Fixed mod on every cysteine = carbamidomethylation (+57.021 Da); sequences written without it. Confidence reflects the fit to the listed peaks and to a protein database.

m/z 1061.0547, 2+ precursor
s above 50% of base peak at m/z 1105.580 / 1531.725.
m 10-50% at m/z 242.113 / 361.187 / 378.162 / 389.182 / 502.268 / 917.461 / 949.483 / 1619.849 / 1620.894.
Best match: SPGFITSNLVGVSDDGTTLIK (90%)
Formula: C93H153N23O33
Calculated mass: 2120.1001 Da
Precursor error: -2.5 ppm
Bonds covered: 5 of 20
Protein match: EF-hand domain-containing protein (THAPSDRAFT_21640, B8BX37)
Observed mass: 2120.095 Da
Annotation:
mz,ion
242.113,b3
361.187,a4
389.182,b4
502.268,b5
949.483,y9
1105.580,y11
1619.849,y16

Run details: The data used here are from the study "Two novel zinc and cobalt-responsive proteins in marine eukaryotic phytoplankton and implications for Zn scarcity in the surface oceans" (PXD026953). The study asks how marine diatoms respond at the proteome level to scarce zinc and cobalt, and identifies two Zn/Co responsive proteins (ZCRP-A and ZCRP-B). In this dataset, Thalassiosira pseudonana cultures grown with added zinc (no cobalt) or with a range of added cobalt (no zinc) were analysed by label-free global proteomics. Conditions of this sample: organism: Thalassiosira pseudonana; strain: CCMP1335; material: whole cells; treatment: zinc added (no cobalt); time: log phase; medium: EDTA-buffered trace metal seawater medium. Digestion protease: trypsin. Source instrument: Q Exactive.